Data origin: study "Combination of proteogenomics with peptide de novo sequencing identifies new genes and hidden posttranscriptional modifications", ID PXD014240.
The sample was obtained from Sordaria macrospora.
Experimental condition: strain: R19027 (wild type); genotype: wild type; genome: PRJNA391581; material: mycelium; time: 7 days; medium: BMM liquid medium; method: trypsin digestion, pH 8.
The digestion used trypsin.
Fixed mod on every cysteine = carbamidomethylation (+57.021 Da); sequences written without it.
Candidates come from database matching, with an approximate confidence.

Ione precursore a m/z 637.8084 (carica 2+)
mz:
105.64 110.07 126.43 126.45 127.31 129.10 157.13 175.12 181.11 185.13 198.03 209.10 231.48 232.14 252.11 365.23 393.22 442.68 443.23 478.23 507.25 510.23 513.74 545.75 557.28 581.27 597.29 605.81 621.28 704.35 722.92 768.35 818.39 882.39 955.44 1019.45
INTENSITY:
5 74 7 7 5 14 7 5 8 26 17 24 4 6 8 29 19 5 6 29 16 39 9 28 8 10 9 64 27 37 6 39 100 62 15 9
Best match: LAAHNFNGAM(ox)GR
Conf.: almost certain, 99%
Runners-up: none
Modified residues: oxidation on M10; Calculated monoisotopic mass: 1273.5986 Da; Precursor error: +2.9 ppm; Cleavages seen: 7 of 11; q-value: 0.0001; From protein: Succinyl-CoA:3-ketoacid-coenzyme A transferase (SMACR_05910, A0A8S8ZW97); Position in protein: 222-233; Organism: Sordaria macrospora; Neutral mass: 1273.602 Da; Stretches of unproven order: L1-A2, N7-M10
Ion assignments:
| m/z | ion |
|---|---|
| 110.07 | imm H |
| 157.13 | a2 |
| 175.12 | y1 |
| 181.11 | AH-CO internal |
| 185.13 | b2 |
| 209.10 | AH internal |
| 232.14 | y2 |
| 252.11 | HN internal |
| 365.23 | a4 |
| 393.22 | b4 |
| 478.23 | y9-CH4SO(2+) |
| 510.23 | y9(2+) |
| 545.75 | y10(2+) |
| 557.28 | y6-CH4SO |
| 605.81 | precursor-CH4SO(2+) |
| 621.28 | y6 |
| 704.35 | y7-CH4SO |
| 768.35 | y7 |
| 818.39 | y8-CH4SO |
| 882.39 | y8 |
| 1019.45 | y9 |